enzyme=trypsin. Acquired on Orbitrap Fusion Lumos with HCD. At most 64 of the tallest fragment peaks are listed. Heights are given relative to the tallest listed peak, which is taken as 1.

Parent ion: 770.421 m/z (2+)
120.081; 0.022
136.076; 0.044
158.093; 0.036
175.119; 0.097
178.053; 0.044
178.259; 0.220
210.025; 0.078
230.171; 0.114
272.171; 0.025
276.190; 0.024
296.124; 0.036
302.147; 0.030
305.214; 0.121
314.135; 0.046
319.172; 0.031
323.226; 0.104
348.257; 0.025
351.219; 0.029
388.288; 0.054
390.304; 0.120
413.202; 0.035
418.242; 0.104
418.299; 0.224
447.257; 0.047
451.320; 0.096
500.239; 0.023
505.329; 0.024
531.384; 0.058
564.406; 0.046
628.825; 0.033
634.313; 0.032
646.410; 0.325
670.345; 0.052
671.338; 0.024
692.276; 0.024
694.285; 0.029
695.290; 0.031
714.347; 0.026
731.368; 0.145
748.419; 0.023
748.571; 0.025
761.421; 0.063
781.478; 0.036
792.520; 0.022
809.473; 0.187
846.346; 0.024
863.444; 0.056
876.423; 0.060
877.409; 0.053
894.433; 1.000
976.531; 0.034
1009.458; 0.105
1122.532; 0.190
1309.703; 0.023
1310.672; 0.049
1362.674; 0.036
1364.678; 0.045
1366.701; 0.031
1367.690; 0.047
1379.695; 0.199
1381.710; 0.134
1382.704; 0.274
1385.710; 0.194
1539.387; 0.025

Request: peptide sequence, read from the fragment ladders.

Charge 2+ and m/z 770.421 put the neutral mass of the precursor at 1538.827 Da.

Starting from water plus a proton (19.018), the y series reads from the C-terminus:
y1 175.119: +156.101 = R
y3 319.172: +144.053 = maybe G + S; order not shown
y4 418.242: +99.070 = V
y6 634.313: +216.071 = maybe D + T, or E + S; order not shown
y7 731.368: +97.055 = P
y8 894.433: +163.065 = Y
y9 1009.458: +115.025 = D
y10 1122.532: +113.074 = L/I
Subtracting the last y ion from MH+: 417.30 = L/I with the terminal +304.21

b ladder (N-terminus first), start = proton (1.007):
b1 418.299: +417.292 = L/I with the terminal +304.21
b2 531.384: +113.085 = L/I
b3 646.410: +115.026 = D
b4 809.473: +163.063 = Y

What the steps support is (tmtpro)-LLDYP<216.071>V<144.053>R; they leave the rest open. Leu and Ile weigh the same, so both are written L.

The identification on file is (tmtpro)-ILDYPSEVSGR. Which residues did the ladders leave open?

216.071: SE, 216.075 by calculation
144.053: SG, 144.053 by calculation
Whole peptide: calculated 1538.827 Da, measured 1538.827.

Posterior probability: 99%
Annotated peaks: imm. Y at 136.08, y1-NH3 at 158.09, y1 at 175.12, internal-PSE-H2O at 296.12, y3-NH3 at 302.15, tag ion at 305.21, internal-PSE at 314.14, y3 at 319.17, a1 at 390.30, internal-PSEV at 413.20, y4 at 418.24, b1 at 418.30, b2 at 531.38, y6 at 634.31, b3 at 646.41, y7-NH3 at 714.35, y7 at 731.37, parent-H2O^2 at 761.42, a4 at 781.48, b4 at 809.47, y8-H2O at 876.42, y8-NH3 at 877.41, y8 at 894.43, y9 at 1009.46, y10 at 1122.53